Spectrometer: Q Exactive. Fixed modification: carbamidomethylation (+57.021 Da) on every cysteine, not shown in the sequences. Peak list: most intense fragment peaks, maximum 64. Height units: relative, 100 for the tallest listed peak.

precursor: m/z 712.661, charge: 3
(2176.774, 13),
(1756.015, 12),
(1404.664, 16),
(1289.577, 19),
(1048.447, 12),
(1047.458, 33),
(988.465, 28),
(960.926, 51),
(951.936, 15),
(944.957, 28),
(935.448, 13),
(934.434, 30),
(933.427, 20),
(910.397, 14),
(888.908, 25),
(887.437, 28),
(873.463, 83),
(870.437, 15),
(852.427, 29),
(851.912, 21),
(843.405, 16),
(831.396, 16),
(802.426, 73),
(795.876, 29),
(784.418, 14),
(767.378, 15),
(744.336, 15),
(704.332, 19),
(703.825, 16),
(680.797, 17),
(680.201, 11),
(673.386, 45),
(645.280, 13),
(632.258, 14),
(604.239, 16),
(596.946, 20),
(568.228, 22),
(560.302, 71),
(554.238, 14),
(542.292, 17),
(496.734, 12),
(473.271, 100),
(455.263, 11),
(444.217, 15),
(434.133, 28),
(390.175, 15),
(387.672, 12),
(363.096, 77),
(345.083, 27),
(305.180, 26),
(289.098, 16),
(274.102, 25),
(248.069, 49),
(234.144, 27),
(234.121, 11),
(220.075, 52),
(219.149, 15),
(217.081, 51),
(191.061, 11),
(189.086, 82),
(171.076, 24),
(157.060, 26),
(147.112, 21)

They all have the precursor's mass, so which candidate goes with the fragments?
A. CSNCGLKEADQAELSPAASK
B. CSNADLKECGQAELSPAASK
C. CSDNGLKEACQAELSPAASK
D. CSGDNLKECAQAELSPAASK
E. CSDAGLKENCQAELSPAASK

Choice E (CSDAGLKENCQAELSPAASK). Matched b and y ions stand at 14 for A, 15 for B, 16 for C, 14 for D and 18 for E.

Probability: 99%
What each peak is: y5+ (473.271); y9+ (873.463); b3+ (363.096); y8+ (802.426); y6+ (560.302); a2+ (220.075); b2+ (248.069); y7+ (673.386); y16++ isotope (852.427); b4+ (434.133); y17++ (887.437); y19++ (988.465); y18++ (944.957); y2+ (234.144); b3-H2O+ (345.083); y3+ (305.180); internal SDA (274.102); b10++ (568.228); y16++ (851.912); y1+ (147.112); y6-H2O+ (542.292); y16-NH3++ (843.405); internal CQ (289.098); b6+ (604.239); y8-H2O+ (784.418); b11++ (632.258); y5-H2O+ (455.263)